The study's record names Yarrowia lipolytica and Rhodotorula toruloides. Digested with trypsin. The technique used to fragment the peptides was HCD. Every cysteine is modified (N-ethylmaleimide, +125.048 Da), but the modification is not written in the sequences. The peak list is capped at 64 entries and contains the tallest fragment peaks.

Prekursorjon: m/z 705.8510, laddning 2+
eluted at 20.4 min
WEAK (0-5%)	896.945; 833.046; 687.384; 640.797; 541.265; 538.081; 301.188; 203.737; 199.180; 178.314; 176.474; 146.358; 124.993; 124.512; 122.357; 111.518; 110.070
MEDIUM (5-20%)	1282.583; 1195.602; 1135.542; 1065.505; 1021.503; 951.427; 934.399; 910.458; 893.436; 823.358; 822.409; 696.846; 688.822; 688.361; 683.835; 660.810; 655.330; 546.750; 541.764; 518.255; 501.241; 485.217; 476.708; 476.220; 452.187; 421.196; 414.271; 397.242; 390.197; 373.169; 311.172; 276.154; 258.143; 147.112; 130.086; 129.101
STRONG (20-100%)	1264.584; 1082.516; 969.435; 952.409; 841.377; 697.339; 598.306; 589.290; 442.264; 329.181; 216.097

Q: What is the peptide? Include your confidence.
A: TNLIQHDAQNEK (firm, 99%)

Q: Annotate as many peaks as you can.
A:
y1: 147.112
y2: 276.154
y3: 390.197
y4: 518.255
y5: 589.290
y7: 841.377
y7++: 421.196
y8: 969.435
y8++: 485.217
y9: 1082.516
y9++: 541.764
y10: 1195.602
y10++: 598.306
y11++: 655.330
b2: 216.097
b3: 329.181
b4: 442.264
b7: 822.409
b8: 893.436
b9: 1021.503
b10: 1135.542
b11: 1264.584
y1-H2O: 129.101
y1-NH3: 130.086
y2-H2O: 258.143
y3-NH3: 373.169
y7-H2O: 823.358
y8-H2O: 951.427
y8-NH3: 952.409
y8-H2O++: 476.220
y8-NH3++: 476.708
y9-NH3: 1065.505
b3-H2O: 311.172
a3: 301.188
a4: 414.271
prec-H2O++: 696.846
prec-NH3++: 697.339
int QHDA: 452.187
imm. H: 110.070

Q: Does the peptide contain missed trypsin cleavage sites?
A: Zero missed sites.

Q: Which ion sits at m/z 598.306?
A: For m/z 598.306, the assignment is y10++: the last 10 residues (LIQHDAQNEK), charge 2+.

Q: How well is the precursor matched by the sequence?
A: Compared with the calculated m/z (705.8522), the error amounts to -1.7 ppm.

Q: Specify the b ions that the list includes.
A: b2, b3, b4, b7, b8, b9, b10 and b11.